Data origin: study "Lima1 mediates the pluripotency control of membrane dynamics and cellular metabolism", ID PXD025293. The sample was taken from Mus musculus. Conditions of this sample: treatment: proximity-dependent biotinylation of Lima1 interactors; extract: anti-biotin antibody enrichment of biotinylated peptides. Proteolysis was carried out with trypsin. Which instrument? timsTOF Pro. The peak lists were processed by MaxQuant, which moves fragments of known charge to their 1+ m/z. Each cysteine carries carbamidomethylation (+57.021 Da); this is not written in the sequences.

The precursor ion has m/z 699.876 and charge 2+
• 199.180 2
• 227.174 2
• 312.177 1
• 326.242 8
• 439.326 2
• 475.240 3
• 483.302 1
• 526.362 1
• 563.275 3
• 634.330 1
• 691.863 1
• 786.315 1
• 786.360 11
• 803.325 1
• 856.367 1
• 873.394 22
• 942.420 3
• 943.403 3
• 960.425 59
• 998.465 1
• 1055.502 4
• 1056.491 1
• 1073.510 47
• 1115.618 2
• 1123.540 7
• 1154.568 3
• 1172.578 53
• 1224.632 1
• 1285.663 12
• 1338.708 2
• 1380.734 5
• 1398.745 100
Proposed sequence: IIVLSSSHSYHR
Conf.: secure
Theoretical neutral mass: 1397.7415 Da
Share of listed intensity explained: 93%
Bond coverage: 9 of 11
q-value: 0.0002
Residues whose order the peaks leave open: S7-S9
Peak annotations:
199.180,a2
227.174,b2
312.177,y2
326.242,b3
439.326,b4
475.240,y3
526.362,b5
634.330,y11-H2O^2
786.360,y6
856.367,y7-NH3
873.394,y7
942.420,y8-H2O
943.403,y8-NH3
960.425,y8
1055.502,y9-H2O
1056.491,y9-NH3
1073.510,y9
1154.568,y10-H2O
1172.578,y10
1224.632,b11
1285.663,y11
1398.745,precursor